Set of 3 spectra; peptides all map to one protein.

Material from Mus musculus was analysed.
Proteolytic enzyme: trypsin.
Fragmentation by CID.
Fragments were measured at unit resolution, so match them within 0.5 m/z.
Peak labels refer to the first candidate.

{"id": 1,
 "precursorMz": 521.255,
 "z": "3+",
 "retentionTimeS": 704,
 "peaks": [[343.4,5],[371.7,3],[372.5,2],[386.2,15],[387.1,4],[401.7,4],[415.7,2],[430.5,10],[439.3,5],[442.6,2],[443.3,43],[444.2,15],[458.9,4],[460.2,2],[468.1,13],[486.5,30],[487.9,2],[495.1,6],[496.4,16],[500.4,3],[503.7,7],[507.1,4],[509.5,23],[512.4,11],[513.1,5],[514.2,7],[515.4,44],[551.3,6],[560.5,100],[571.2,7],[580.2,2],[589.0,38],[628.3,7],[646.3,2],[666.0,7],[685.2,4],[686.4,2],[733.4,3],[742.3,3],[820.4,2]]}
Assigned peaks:
386.2,y4+
443.3,y5+
685.2,y9+
742.3,y10+
371.7,y10++
646.3,b6+
733.4,b7+
820.4,b8+
439.3,b9++
468.1,b10++
496.4,b11++
560.5,b13++
589.0,b14++
387.1,y4+ isotope
444.2,y5+ isotope
Candidates:
- [TMT6plex]-TGSGGGSSGGGGAGPGGR: very high

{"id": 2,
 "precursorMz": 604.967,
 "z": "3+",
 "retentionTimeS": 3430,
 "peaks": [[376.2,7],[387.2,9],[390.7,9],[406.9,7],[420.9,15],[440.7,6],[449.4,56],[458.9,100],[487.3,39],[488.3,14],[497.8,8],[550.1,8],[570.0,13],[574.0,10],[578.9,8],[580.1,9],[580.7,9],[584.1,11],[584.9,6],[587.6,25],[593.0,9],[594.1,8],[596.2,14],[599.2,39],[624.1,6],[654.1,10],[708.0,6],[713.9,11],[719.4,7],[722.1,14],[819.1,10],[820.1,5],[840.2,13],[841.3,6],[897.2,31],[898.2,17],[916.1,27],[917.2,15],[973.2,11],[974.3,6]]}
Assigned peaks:
550.1,y4+
722.1,y6+
819.1,y7+
916.1,y8+
458.9,y8++
973.2,y9+
487.3,y9++
580.1,y10++
654.1,b5+
840.2,b6+
897.2,b7+
449.4,b7++
497.8,b8++
713.9,b12++
820.1,y7+ isotope
841.3,b6+ isotope
898.2,b7+ isotope
917.2,y8+ isotope
974.3,y9+ isotope
Candidates:
- [TMT6plex]-GPVGNWGPPGDYPDR: very high

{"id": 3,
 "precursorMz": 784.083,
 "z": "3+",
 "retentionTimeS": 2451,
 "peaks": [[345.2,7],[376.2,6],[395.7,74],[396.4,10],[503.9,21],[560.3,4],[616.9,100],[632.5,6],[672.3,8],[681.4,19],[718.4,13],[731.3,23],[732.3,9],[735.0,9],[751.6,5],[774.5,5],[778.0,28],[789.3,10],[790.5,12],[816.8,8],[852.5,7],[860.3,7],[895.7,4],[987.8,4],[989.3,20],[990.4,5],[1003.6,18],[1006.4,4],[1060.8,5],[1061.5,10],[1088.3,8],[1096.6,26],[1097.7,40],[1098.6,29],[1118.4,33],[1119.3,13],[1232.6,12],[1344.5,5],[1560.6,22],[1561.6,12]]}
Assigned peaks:
376.2,y1+
790.5,y3+
395.7,y3++
1006.4,y5+
503.9,y5++
1232.6,y7+
616.9,y7++
681.4,y8++
816.8,y11++
852.5,y12++
895.7,y13++
1003.6,y15++
345.2,b1+
560.3,b3+
718.4,b5+
789.3,b6+
860.3,b7+
989.3,b8+
1118.4,b9+
1344.5,b11+
1560.6,b13+
987.8,b15++
672.3,y8-H2O++
778.0,prec-H2O+++
990.4,b8+ isotope
1119.3,b9+ isotope
1561.6,b13+ isotope
Candidates:
- [TMT6plex]-DSQSAAAEEPETDGK[TMT6plex]K[TMT6plex]: very high

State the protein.
Protein PRRC2A (Prrc2a, Q7TSC1).